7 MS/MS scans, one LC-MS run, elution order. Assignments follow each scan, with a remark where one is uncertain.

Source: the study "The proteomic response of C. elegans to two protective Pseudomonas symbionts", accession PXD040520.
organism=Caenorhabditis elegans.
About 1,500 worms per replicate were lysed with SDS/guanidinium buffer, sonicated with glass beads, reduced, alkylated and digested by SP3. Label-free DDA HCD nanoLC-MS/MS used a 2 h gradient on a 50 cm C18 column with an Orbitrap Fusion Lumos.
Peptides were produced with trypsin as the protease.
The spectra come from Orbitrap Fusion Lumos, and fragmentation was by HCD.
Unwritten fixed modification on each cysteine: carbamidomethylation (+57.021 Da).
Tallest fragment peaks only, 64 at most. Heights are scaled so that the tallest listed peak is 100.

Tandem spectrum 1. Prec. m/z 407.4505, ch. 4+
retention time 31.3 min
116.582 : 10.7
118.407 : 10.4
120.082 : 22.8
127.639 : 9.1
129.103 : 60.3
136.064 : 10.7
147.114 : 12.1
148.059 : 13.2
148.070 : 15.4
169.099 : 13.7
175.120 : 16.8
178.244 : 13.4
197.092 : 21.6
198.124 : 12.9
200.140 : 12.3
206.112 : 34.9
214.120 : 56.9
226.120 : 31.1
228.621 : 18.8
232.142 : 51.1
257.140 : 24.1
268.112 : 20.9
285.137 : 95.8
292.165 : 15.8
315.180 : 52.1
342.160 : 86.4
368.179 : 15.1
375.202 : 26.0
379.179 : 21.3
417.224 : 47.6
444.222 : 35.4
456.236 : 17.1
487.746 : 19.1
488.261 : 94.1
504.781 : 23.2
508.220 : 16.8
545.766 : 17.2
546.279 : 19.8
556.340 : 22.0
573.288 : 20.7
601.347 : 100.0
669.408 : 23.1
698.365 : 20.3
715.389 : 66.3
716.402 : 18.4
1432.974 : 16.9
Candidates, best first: {"FHGPQAKPQQEM[Oxidation]GR": "fairly high"}
Mass error: -0.2 ppm
Observed mass: 1625.773 Da
Order not fixed by the main ion series: F1-H2, P4-Q10
Peak identities: immonium F 120.08, y1+ 175.12, y2+ 232.14, a2+ 257.14, b2+ 285.14, y3-CH4SO+ 315.18, b3+ 342.16, y3+ 379.18, y4-CH4SO+ 444.22, b9-NH3++ 487.75, y4+ 508.22

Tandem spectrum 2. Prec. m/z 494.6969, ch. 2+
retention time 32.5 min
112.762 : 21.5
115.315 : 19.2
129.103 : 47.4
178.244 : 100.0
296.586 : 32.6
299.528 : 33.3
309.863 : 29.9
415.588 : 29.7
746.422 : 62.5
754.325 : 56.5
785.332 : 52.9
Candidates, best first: {"SM[Oxidation]FDACNK": "low"}
Observed mass: 987.379 Da
Peak identities: y1-H2O+ 129.10, y6+ 754.33

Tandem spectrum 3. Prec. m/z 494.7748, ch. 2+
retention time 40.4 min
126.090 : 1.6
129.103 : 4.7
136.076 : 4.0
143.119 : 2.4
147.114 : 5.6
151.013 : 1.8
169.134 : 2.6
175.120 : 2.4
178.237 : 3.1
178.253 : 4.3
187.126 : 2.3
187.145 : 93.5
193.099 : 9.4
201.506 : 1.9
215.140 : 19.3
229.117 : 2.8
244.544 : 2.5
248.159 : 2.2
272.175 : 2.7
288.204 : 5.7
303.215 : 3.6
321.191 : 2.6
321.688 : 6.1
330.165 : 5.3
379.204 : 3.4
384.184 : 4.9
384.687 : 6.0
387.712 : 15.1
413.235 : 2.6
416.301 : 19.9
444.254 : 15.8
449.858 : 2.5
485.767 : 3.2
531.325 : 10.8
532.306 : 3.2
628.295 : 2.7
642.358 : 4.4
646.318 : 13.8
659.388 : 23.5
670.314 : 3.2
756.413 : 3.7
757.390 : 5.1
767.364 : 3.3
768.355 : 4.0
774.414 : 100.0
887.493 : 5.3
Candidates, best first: {"TLDQDLRK": "high"}
Mass error: +0.1 ppm
Observed mass: 987.535 Da
Order not fixed by the main ion series: none
Peak identities: y1-H2O+ 129.10, y1+ 147.11, a2+ 187.15, b2+ 215.14, y2+ 303.22, y5-H2O++ 321.19, y5-NH3++ 321.69, b3+ 330.17, y6++ 387.71, y3+ 416.30, y7++ 444.25, p-H2O++ 485.77, y4+ 531.33, y5-NH3+ 642.36, y5+ 659.39, y6-H2O+ 756.41, y6-NH3+ 757.39, y6+ 774.41, y7+ 887.49

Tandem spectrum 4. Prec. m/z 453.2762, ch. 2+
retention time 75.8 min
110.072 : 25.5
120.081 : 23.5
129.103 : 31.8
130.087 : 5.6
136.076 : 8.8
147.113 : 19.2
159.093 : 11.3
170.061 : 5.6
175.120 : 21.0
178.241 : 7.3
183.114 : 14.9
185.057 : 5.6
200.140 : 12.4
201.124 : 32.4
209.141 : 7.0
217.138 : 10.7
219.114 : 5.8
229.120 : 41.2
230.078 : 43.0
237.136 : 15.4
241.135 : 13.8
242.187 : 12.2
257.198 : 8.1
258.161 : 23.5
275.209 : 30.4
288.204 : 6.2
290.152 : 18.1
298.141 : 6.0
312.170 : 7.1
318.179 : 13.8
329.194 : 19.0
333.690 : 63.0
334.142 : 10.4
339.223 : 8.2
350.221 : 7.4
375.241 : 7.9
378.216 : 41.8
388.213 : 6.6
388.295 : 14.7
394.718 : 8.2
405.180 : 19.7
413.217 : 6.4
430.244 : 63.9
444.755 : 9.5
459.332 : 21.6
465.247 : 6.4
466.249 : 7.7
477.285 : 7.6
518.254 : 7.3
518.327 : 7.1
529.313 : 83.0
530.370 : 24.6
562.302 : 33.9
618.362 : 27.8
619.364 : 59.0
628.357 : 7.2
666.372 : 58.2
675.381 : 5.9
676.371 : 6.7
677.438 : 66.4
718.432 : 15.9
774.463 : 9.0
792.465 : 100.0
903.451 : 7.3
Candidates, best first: {"IDFAALKK": "high"}
Mass error: -0.4 ppm
Observed mass: 904.538 Da
Order not fixed by the main ion series: none
Peak identities: immonium F 120.08, y1-H2O+ 129.10, y1-NH3+ 130.09, y1+ 147.11, a2+ 201.12, b2+ 229.12, y2-H2O+ 257.20, y2+ 275.21, internal FAA 290.15, internal DFA 334.14, y6++ 339.22, y3+ 388.30, internal DFAA 405.18, y4+ 459.33, y5+ 530.37, y6+ 677.44, y7-H2O+ 774.46, y7+ 792.47

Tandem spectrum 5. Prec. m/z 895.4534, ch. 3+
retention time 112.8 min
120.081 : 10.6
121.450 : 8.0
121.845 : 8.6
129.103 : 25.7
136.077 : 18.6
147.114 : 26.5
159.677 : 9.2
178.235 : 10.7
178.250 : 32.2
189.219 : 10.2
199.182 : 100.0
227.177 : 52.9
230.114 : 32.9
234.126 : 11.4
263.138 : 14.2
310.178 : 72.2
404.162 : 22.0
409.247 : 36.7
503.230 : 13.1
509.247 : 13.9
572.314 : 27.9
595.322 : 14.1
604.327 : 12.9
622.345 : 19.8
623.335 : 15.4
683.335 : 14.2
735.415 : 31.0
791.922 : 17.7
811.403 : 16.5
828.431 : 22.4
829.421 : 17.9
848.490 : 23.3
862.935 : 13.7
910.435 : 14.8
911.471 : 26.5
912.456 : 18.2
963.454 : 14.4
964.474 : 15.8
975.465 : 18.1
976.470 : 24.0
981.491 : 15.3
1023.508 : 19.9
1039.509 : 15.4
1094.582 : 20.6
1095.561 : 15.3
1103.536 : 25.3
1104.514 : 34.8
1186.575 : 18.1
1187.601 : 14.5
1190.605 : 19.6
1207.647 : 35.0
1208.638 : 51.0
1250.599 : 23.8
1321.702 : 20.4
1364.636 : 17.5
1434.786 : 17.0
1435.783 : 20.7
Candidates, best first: {"LLATQAHLGSTNLNFQM[Oxidation]QQYVYK": "high"}
Mass error: -1.7 ppm
Observed mass: 2683.338 Da
Order not fixed by the main ion series: A3-H7, L8-N12
Peak identities: immonium F 120.08, y1-H2O+ 129.10, immonium Y 136.08, y1+ 147.11, a2+ 199.18, b2+ 227.18, internal TQ 230.11, y2+ 310.18, internal QM[Oxidation]Q 404.16, y3+ 409.25, y4+ 572.31, b12-H2O++ 595.32, b12++ 604.33, y5-NH3+ 683.34, b7+ 735.42, y6-NH3+ 811.40, y6+ 828.43, y15-NH3++ 910.44, y7-CH4SO+ 911.47, y7+ 975.47, y8+ 1103.54, b12+ 1207.65, y9+ 1250.60, y10+ 1364.64, b14+ 1434.79, b14+ isotope 1435.78

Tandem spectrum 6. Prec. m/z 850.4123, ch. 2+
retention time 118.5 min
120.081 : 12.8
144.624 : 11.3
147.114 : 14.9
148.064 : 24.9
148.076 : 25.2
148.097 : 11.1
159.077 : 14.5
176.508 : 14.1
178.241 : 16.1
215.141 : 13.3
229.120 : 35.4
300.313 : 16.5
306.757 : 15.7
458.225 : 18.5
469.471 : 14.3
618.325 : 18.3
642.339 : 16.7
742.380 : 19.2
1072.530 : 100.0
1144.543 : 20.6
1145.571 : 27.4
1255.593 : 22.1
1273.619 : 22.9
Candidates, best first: {"LDAQQDSSLTFEAFK": "fairly high"}
Mass error: -0.0 ppm
Observed mass: 1698.810 Da
Order not fixed by the main ion series: L1-D2, A3-Q5, D6-L9, T10-F14
Peak identities: immonium F 120.08, y1+ 147.11, b2+ 229.12, y6+ 742.38, y10+ 1144.54, y11-NH3+ 1255.59

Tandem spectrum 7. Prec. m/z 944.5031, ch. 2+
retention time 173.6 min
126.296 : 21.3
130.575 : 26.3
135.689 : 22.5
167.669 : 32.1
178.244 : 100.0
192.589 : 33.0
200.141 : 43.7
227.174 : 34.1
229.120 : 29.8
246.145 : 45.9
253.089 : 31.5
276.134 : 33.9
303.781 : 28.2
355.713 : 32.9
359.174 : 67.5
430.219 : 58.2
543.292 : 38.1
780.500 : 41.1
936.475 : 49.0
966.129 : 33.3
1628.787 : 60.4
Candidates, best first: {"NLMAIANINEVFQALLN": "fairly high"}
Mass error: -0.4 ppm
Observed mass: 1886.992 Da
Order not fixed by the main ion series: N1-M3, A6-L15, L16-N17
Peak identities: a2+ 200.14, y2-NH3+ 229.12, y2+ 246.15, b3+ 359.17, b4+ 430.22, b5+ 543.29